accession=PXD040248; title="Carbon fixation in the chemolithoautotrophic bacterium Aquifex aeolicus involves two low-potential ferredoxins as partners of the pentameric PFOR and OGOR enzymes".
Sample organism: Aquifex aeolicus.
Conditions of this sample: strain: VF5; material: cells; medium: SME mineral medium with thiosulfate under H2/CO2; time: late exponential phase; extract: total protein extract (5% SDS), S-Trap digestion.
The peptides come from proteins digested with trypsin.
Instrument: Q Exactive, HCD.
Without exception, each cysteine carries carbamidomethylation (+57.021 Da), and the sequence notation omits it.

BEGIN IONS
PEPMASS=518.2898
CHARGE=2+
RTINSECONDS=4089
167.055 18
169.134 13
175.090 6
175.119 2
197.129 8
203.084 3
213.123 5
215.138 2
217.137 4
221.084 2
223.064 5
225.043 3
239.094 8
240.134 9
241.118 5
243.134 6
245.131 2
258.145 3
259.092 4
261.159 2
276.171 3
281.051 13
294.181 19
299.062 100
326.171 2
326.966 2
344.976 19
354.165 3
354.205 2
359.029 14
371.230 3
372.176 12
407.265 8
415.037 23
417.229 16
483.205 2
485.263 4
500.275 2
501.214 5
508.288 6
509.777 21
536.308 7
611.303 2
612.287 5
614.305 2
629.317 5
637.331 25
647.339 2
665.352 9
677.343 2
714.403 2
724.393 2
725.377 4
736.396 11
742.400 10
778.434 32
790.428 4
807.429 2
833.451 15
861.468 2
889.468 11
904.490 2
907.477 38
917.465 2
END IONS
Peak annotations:
m/z 294.181: y2 +FK
m/z 407.265: y3 +L
m/z 536.308: y4 +E
m/z 665.352: y5 +E
m/z 778.434: y6 +L
m/z 907.477: y7 +E
m/z 258.145: b2 +KE
m/z 371.230: b3 +L
m/z 500.275: b4 +E
m/z 629.317: b5 +E
m/z 742.400: b6 +L
m/z 889.468: b7 +F
m/z 276.171: y2-H2O
m/z 647.339: y5-H2O
m/z 240.134: b2-H2O
m/z 241.118: b2-NH3
m/z 354.205: b3-NH3
m/z 611.303: b5-H2O
m/z 612.287: b5-NH3
m/z 724.393: b6-H2O
m/z 725.377: b6-NH3
m/z 714.403: a6
m/z 861.468: a7
m/z 509.777: parent-NH3 2+
m/z 354.165: int ELE-H2O
m/z 372.176: int ELE
m/z 485.263: int LEEL
Rank 1: KELEELFK (prob. 99%)
Elemental formula: C48H78N10O15 | Explained intensity: 39% | Bonds covered: 7 of 7 | Neutral mass: 1034.565 Da | Order taken from the database: none